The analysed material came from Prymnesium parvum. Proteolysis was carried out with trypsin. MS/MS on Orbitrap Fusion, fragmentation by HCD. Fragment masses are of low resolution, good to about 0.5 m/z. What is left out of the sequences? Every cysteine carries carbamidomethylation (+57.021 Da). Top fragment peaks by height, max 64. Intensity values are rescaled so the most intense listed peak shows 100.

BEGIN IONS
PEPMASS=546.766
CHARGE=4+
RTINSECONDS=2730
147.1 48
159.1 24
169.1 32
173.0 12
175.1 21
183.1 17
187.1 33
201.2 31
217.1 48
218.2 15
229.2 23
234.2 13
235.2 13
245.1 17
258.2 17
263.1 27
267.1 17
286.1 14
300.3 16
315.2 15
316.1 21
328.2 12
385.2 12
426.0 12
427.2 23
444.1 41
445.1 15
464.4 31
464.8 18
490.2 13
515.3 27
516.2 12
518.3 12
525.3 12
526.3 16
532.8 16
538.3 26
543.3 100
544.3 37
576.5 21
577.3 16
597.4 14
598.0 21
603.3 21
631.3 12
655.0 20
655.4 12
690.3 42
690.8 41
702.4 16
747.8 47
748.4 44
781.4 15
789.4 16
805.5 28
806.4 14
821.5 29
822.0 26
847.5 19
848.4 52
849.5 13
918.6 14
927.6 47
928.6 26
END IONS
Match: KGEEVFDADEHPRPTSLEK (0.99)
Modifications: none
Molecular formula: C94H146N26O34
Monoisotopic mass: 2183.0495 Da
Matched intensity: 44%
Order taken from the database: K1-E3, P12-E18
Interpreted peaks: b5 = 543.3, y1 = 147.1, y13++ = 747.8, y8 = 927.6, y12++ = 690.8, b4 = 444.1, b5 iso1 = 544.3, b2-NH3 = 169.1, y8++ = 464.4, y14++ = 821.5, b7 = 805.5, y8 iso1 = 928.6, b4-NH3 = 427.2, y11++ = 655.0, y2-H2O = 258.2, y9++ = 532.8, b5-NH3 = 526.3, b4 iso1 = 445.1, b3 = 315.2, y10++ = 597.4, b7 iso1 = 806.4, b5-H2O = 525.3